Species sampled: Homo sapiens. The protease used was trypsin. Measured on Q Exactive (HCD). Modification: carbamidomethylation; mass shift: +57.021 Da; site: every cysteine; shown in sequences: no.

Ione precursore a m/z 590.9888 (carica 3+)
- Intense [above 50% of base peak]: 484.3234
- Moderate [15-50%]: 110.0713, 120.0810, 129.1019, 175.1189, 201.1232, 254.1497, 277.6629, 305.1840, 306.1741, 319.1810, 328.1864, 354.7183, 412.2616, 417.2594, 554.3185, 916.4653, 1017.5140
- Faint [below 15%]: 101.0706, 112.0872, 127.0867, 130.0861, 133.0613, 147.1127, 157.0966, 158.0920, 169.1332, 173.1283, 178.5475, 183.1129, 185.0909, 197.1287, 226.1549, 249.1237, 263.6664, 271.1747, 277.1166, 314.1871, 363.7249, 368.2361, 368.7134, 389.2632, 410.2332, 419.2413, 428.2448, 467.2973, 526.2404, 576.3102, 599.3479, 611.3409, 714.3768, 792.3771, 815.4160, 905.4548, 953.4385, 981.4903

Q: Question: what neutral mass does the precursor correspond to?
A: It is 1769.945 Da, since (m/z − 1.00728) × 3 gives that value.

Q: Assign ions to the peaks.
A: [(110.0713, "imm. H"), (112.0872, "imm. R-NH3"), (120.0810, "imm. F"), (127.0867, "b2-NH3++"), (158.0920, "y1-NH3+"), (169.1332, "int. PV-CO"), (173.1283, "int. TV-CO"), (175.1189, "y1+"), (183.1129, "int. TV-H2O"), (197.1287, "int. PV"), (201.1232, "int. TV"), (271.1747, "y2-NH3+"), (277.6629, "b4++"), (319.1810, "b5-H2O++"), (328.1864, "b5++"), (368.7134, "b6-H2O++"), (389.2632, "a3+"), (417.2594, "b3+"), (419.2413, "b7-H2O++"), (428.2448, "b7++"), (467.2973, "y4-NH3+"), (484.3234, "y4+"), (554.3185, "b4+"), (599.3479, "y5+"), (714.3768, "y6+"), (815.4160, "y7+"), (916.4653, "y8+"), (1017.5140, "y9+")]

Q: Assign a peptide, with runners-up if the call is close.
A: RIFHTVTTTDDPVIR
Certainty: 0.99